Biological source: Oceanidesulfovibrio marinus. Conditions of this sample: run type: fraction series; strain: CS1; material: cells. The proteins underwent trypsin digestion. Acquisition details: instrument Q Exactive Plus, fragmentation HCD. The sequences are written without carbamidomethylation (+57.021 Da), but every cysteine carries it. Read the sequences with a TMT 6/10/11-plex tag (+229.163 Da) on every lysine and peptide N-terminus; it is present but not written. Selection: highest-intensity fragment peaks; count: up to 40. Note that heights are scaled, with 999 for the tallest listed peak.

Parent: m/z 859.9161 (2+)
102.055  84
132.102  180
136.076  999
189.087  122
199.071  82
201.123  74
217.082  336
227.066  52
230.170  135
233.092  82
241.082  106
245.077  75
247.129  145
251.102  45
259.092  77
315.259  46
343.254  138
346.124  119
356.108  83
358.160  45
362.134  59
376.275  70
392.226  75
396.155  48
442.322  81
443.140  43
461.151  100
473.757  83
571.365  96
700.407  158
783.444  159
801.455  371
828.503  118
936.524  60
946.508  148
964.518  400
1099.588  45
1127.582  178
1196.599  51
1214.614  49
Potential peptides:
- IVEETYYSEEDI (99%)
Elemental formula: C74[13C]4H116N13[15N]O29; Calculated monoisotopic mass: 1717.8137 Da; Mass error: +2.3 ppm; Backbone bonds with an ion: 10 of 11; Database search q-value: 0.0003; Source protein: Beta sliding clamp (DQK91_03980, A0A6P1ZNG6); Protein positions: 377-388; Taxon: Oceanidesulfovibrio marinus; Precursor neutral mass: 1717.818 Da
Fragment annotation:
102.055  84 "E immonium"
132.102  180 "y(1)"
136.076  999 "Y immonium"
189.087  122 "internal-SE-CO"
199.071  82 "internal-SE-H2O"
201.123  74 "none"
217.082  336 "internal-SE"
227.066  52 "internal-ED-H2O"
230.170  135 "intact tag"
233.092  82 "internal-YS-H2O"
241.082  106 "internal-EE-H2O"
245.077  75 "internal-ED"
247.129  145 "y(2)"
251.102  45 "internal-YS"
259.092  77 "internal-EE"
315.259  46 "a(1)"
343.254  138 "b(1)"
346.124  119 "internal-SEE"
356.108  83 "none"
358.160  45 "y(3)-H2O"
362.134  59 "none"
376.275  70 "none"
392.226  75 "none"
396.155  48 "none"
442.322  81 "b(2)"
443.140  43 "none"
461.151  100 "internal-SEED"
473.757  83 "none"
571.365  96 "b(3)"
700.407  158 "b(4)"
783.444  159 "b(5)-H2O"
801.455  371 "b(5)"
828.503  118 "none"
936.524  60 "a(6)"
946.508  148 "b(6)-H2O"
964.518  400 "b(6)"
1099.588  45 "a(7)"
1127.582  178 "b(7)"
1196.599  51 "b(8)-H2O"
1214.614  49 "b(8)"